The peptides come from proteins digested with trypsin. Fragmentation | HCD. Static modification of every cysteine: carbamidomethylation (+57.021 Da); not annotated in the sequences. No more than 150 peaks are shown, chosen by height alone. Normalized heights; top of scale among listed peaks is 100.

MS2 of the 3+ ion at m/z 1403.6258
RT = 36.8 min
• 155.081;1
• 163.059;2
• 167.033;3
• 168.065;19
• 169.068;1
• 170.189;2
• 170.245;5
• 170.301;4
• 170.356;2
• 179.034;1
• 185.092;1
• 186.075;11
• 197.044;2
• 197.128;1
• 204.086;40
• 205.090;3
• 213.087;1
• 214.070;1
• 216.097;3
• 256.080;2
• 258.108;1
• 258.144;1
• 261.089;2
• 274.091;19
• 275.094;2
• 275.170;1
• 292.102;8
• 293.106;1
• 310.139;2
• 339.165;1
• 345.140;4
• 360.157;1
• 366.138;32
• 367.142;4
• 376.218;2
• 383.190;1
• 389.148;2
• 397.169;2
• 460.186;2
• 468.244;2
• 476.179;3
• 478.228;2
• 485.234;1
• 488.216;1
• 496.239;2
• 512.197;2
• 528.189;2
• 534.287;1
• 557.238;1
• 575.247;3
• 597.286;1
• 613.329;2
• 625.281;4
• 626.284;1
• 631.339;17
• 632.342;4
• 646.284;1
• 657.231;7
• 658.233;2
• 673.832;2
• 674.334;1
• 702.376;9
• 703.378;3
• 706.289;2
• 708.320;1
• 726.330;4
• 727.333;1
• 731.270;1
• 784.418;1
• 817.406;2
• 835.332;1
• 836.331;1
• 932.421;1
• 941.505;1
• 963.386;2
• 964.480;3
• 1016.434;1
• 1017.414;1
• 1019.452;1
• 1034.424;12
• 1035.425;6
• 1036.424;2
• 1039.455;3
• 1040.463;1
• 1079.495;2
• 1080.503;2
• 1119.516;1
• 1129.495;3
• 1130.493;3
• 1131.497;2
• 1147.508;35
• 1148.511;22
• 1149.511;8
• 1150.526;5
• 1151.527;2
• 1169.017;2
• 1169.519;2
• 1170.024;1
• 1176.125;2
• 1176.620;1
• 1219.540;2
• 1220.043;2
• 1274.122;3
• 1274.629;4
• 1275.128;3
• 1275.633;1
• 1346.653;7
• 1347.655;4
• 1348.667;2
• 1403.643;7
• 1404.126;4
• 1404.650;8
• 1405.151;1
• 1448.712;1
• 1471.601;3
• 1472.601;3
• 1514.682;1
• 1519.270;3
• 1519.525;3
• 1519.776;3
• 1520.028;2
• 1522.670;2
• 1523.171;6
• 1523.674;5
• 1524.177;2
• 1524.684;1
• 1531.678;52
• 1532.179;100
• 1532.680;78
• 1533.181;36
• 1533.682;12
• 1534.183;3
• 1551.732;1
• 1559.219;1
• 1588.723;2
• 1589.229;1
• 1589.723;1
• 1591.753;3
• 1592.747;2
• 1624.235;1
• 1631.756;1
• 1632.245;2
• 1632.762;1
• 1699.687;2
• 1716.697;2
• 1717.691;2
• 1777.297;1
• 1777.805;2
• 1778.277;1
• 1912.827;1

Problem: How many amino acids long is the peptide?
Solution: It has 40 residues.

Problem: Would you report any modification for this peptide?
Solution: No, there is none to report.

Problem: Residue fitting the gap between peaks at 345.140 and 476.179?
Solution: The distance between the peaks is 131.039, which fits the residue mass of methionine (M), 131.040.

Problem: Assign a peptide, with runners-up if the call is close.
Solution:
1. SQEMVMEQAIPPDSVETPTDSETDGSTPVADFDAPGTTQK (prob. 0.99)

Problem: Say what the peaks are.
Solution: y2 275.170, y3 376.218, y5 534.287, y6 631.339, y7 702.376, y8 817.406, y10 1079.495, y13 1346.653, y13(2+) 673.832, y16 1591.753, y23(2+) 1169.017, y24(2+) 1219.540, y30(2+) 1531.678, b2 216.097, b3 345.140, b4 476.179, b5 575.247, b6 706.289, b7 835.332, b8 963.386, b9 1034.424, b10 1147.508, y2-NH3 258.144, y6-H2O 613.329, y30-H2O(2+) 1522.670, y30-NH3(2+) 1523.171, b5-H2O 557.238, b10-H2O 1129.495, a10 1119.516, int(PG) 155.081, int(PD-CO) 185.092, int(PV) 197.128, int(PD) 213.087, int(QE) 258.108, int(EM) 261.089, int(PPD) 310.139, int(EMV) 360.157, int(PVAD) 383.190, int(QEM) 389.148, int(PPDS) 397.169, int(MEQA) 460.186, int(PGTTQ) 485.234, int(QEMV) 488.216, int(PPDSV) 496.239, int(PPDSVE) 625.281, int(PPDSVE) isotope 626.284, y6 isotope 632.342, y13(2+) isotope 674.334, y7 isotope 703.378, b7 isotope 836.331, b9 isotope 1035.425, b9 2nd isotope 1036.424, y10 isotope 1080.503, b10-H2O isotope 1130.493, b10-H2O 2nd isotope 1131.497, b10 isotope 1148.511, b10 2nd isotope 1149.511, y23(2+) isotope 1169.519, y23(2+) 2nd isotope 1170.024, y24(2+) isotope 1220.043, y13 isotope 1347.655, y13 2nd isotope 1348.667, y30-NH3(2+) isotope 1523.674, y30-NH3(2+) 2nd isotope 1524.177, y30-NH3(2+) 3rd isotope 1524.684, y30(2+) isotope 1532.179, y30(2+) 2nd isotope 1532.680, y30(2+) 3rd isotope 1533.181, y16 isotope 1592.747